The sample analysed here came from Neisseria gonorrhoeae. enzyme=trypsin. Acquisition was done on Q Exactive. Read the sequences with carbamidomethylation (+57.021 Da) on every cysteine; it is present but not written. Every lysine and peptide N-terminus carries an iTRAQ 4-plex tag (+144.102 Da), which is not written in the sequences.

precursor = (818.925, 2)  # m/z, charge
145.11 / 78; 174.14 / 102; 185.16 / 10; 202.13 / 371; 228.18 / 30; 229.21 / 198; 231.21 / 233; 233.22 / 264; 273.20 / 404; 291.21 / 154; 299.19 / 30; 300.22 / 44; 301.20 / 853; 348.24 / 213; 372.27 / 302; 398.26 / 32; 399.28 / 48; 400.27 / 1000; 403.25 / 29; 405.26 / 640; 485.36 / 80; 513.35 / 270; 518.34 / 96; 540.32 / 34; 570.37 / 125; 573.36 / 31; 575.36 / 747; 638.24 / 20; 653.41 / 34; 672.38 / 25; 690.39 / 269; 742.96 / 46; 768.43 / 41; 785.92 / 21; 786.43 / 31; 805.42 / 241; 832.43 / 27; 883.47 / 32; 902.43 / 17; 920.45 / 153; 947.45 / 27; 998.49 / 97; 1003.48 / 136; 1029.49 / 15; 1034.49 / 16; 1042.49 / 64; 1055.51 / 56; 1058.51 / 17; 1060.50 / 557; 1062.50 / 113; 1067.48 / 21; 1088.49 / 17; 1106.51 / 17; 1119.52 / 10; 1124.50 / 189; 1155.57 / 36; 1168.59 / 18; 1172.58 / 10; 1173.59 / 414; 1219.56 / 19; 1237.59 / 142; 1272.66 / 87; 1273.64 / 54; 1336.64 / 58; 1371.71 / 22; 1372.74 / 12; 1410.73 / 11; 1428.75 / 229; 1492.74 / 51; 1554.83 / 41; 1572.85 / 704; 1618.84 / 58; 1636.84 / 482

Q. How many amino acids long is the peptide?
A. 14 residues in total.

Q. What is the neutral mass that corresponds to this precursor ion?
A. Neutral mass: 1635.835 Da; formula: (m/z − 1.00728) × 2.

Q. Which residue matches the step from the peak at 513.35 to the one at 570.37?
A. For a gap of 57.02, the match is glycine (G), with residue mass 57.02.

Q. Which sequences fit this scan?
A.
1. GVVLGM[Oxidation]DDDGIGGK | secure, 99%

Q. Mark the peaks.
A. 145.11 cleaved tag, 174.14 a1, 202.13 b1, 273.20 a2, 291.21 y1, 301.20 b2, 348.24 y2, 372.27 a3, 400.27 b3, 405.26 y3, 485.36 a4, 513.35 b4, 518.34 y4, 570.37 b5, 575.36 y5, 653.41 b6-CH4SO, 672.38 y6-H2O, 690.39 y6, 805.42 y7, 832.43 b7, 902.43 y8-H2O, 920.45 y8, 998.49 b9-CH4SO, 1003.48 y9-CH4SO, 1034.49 a9, 1055.51 b10-CH4SO, 1060.50 y10-CH4SO, 1062.50 b9, 1067.48 y9, 1124.50 y10, 1168.59 b11-CH4SO, 1173.59 y11-CH4SO, 1219.56 y11-H2O, 1237.59 y11, 1272.66 y12-CH4SO, 1636.84 precursor

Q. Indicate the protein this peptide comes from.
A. Elongation factor G (fusA, P48862), residues 161 to 174; the same sequence is also encoded elsewhere (other genes: 1).

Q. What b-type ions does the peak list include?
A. b1, b2, b3, b4, b5, b7 and b9.

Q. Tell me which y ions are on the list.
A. y1, y2, y3, y4, y5, y6, y7, y8, y9, y10 and y11.

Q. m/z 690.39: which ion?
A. Ion: y6. m/z: 690.39. Corresponds to the last 6 residues (DGIGGK), charge 1+.